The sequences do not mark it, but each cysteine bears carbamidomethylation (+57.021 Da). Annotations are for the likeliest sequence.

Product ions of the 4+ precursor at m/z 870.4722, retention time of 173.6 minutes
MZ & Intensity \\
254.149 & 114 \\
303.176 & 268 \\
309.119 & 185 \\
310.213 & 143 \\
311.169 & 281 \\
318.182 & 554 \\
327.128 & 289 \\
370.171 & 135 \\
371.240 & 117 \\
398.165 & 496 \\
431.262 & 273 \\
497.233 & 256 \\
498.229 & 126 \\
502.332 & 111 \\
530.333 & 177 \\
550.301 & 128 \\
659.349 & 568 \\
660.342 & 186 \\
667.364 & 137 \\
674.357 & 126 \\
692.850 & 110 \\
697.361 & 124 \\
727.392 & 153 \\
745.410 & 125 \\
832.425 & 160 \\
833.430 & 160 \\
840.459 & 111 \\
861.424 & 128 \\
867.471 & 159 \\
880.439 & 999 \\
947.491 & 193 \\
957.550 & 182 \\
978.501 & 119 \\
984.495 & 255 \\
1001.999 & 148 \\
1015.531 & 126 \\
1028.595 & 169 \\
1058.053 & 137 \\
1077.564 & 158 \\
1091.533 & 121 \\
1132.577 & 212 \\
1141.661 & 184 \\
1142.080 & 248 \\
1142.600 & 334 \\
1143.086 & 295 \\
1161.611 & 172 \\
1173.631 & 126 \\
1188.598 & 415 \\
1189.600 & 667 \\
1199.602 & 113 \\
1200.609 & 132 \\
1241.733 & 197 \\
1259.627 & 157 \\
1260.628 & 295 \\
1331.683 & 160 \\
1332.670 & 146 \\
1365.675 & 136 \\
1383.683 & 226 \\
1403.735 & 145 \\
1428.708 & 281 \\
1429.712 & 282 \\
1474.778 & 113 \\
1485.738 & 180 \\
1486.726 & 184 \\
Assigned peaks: 303.176 y_2, 659.349 y_5, 984.495 y_8, 1188.598 y_10, 1259.627 y_11, 1058.053 y_20^2, 1142.080 y_22^2, 1199.602 y_23^2, 318.182 b_3, 431.262 b_4, 530.333 b_5, 254.149 PGV internal, 310.213 LVP internal, 311.169 PGVG internal, 667.364 PLVELD internal
Candidate: AFVLVPLVELDPAIEIPGVGPAAGFLPDVQEQR with a sodium ion in place of a proton (+21.982 Da); the site is not settled
P(correct): 40%
Other possibilities: another sequence or form, probability 60%

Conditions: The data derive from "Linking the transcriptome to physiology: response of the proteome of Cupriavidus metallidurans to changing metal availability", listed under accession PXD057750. Sample: Cupriavidus metallidurans CH34. Sample details: medium: Tris-buffered mineral salt medium with sodium gluconate. Peptides were produced with trypsin as the protease. How were the spectra acquired? On Orbitrap Exploris 480, using HCD.